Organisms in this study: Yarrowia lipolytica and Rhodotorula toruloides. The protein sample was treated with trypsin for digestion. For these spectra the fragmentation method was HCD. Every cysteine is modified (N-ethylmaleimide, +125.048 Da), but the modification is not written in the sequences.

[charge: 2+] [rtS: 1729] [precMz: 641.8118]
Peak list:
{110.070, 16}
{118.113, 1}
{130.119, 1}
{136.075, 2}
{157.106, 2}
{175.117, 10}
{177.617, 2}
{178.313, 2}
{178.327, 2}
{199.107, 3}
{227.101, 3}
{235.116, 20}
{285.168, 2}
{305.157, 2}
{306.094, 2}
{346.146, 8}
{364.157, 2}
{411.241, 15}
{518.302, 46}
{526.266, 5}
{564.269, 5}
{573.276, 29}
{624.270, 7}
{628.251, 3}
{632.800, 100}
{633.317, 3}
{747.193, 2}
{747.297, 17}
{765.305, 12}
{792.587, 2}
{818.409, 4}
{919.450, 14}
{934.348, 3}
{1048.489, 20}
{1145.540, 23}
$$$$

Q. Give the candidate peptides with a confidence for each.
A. HPETANDPVFR
Confidence: 99%
Other contenders: none

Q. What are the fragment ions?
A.
mz,ion
110.070,imm H
157.106,y1-H2O
175.117,y1
199.107,internal-PE-CO
227.101,internal-PE
235.116,b2
305.157,y2-NH3
346.146,b3-H2O
364.157,b3
518.302,y4
564.269,y10-H2O 2+
573.276,y10 2+
628.251,internal-PETAND
632.800,prec-H2O 2+
747.297,b7-H2O
765.305,b7
818.409,y7
919.450,y8
1048.489,y9
1145.540,y10

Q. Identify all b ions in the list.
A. b2, b3 and b7.

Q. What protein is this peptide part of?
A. Citrate synthase (FGENESH: predicted gene_15.240, A0A0K3CQ20, Rhodotorula toruloides), residues 100 to 110; it is shared, with other genes numbering 5.